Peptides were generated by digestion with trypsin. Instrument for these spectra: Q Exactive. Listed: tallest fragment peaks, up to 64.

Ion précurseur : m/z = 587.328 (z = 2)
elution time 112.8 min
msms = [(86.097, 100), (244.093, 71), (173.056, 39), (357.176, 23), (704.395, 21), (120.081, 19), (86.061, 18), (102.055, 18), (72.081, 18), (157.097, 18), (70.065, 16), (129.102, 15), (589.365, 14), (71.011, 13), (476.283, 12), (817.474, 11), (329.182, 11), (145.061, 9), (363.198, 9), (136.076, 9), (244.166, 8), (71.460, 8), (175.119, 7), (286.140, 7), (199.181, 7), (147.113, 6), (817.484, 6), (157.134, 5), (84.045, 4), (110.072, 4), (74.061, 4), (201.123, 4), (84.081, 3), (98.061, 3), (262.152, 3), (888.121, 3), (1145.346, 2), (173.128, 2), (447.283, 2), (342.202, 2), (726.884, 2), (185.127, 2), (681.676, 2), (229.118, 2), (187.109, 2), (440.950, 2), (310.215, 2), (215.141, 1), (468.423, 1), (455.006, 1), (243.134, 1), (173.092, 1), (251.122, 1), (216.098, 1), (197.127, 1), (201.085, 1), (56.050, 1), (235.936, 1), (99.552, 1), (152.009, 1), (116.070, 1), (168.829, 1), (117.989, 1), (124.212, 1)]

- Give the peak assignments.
  y_1 175.12, y_2 262.15, y_3 363.20, y_4 476.28, y_5 589.37, y_6 704.40, y_7 817.47, b_1 173.06, b_2 244.09, b_3 357.18, a_1 145.06, a_2 216.10, a_3 329.18, int. AI-CO 157.13, int. AI 185.13, int. IT-H2O 197.13, int. LD-CO 201.12, int. IT 215.14, int. LD 229.12, int. ILD 342.20, imm T 74.06, imm E-H2O 84.05, imm L/I 86.10, imm E 102.06

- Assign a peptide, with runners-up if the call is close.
  [Carbamyl]-EAILDIITSR
ID confidence: fairly high

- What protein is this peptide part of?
  Annexin A6 (ANXA6, P08133), residues 41 to 50.